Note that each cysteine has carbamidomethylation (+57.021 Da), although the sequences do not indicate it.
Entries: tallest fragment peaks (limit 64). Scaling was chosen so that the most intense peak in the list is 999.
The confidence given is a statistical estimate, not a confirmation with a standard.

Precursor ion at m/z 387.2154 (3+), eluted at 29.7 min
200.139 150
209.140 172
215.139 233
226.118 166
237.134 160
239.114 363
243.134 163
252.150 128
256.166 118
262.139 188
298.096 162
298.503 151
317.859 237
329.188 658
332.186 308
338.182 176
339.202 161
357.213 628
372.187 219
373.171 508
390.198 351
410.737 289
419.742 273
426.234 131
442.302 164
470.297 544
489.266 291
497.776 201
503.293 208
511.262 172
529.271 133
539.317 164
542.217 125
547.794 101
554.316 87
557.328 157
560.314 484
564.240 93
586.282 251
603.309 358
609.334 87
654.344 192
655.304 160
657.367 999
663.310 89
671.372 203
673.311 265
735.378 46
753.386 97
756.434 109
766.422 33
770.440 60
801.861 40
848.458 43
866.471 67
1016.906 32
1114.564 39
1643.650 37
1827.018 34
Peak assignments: 262.139 y2, 339.202 b3-H2O, 357.213 b3, 372.187 y3-H2O, 373.171 y3-NH3, 390.198 y3, 442.302 a4, 470.297 b4, 489.266 y4, 539.317 b5-H2O, 557.328 b5, 586.282 y5-NH3, 603.309 y5, 654.344 b6-NH3, 671.372 b6, 673.311 y6-NH3, 770.440 b7
Hits:
  KLDLSNVQS(+27.99)K (0.90)
Modified residues: formylation on S9 | Monoisotopic mass: 1158.6245 Da | Precursor mass error: -0.1 ppm | Bond coverage: 6 of 9 | From protein: Microtubule-associated protein tau (MAPT, P10636) | Order not shown by the fragments: K1-D3, S9-K10

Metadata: Species of origin: Homo sapiens. Sample details: material: recombinant tau protein; treatment: GSK3β in vitro phosphorylation; tau isoform: 2N4R. Proteolytic enzyme: trypsin. MS2 spectra: HCD, acquired on Orbitrap Exploris 480.